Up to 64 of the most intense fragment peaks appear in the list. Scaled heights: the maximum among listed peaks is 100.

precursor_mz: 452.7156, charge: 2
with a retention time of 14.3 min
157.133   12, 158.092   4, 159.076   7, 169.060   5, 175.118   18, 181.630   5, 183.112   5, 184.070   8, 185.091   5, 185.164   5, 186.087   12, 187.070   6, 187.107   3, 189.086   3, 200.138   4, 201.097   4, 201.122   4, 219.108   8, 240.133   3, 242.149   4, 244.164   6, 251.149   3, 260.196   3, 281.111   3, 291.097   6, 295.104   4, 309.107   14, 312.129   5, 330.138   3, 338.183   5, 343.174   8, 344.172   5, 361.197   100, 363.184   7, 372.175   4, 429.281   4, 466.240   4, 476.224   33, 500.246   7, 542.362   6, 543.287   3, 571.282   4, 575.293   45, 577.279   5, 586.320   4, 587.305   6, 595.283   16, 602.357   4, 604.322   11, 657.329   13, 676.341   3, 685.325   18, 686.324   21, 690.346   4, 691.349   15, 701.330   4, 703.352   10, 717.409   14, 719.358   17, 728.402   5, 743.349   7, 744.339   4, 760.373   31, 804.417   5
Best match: GSGQVDWR
Estimated probability: 0.99
Elemental formula: C38H57N13O13; Calculated monoisotopic mass: 903.4199 Da; Precursor mass error: -3.6 ppm; Intensity explained: 50%; From protein: Glutathione hydrolase proenzyme (ECM38, Q05902); Organism: Saccharomyces cerevisiae; Measured neutral mass: 903.417 Da
Ions assigned:
y2 361.197
y4 575.293
y3 476.224
y6 760.373
y5-NH3 686.324
y1 175.118
internal-GQ 186.087
y5 703.352
y5-H2O^2 343.174
b3-H2O 184.070
y6-NH3 743.349
b4-H2O 312.129
y2-NH3 344.172
y6-NH3^2 372.175
y1-NH3 158.092
b4 330.138

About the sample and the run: The analysed material came from Saccharomyces cerevisiae. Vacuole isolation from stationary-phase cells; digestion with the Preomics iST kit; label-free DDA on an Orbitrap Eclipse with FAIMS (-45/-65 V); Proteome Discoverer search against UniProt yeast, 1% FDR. Experimental condition: strain: BY4741; material: isolated vacuoles; genotype: vps35 deletion; time: stationary phase. The digestion used trypsin. Precursors were fragmented using HCD; instrument: Orbitrap Eclipse.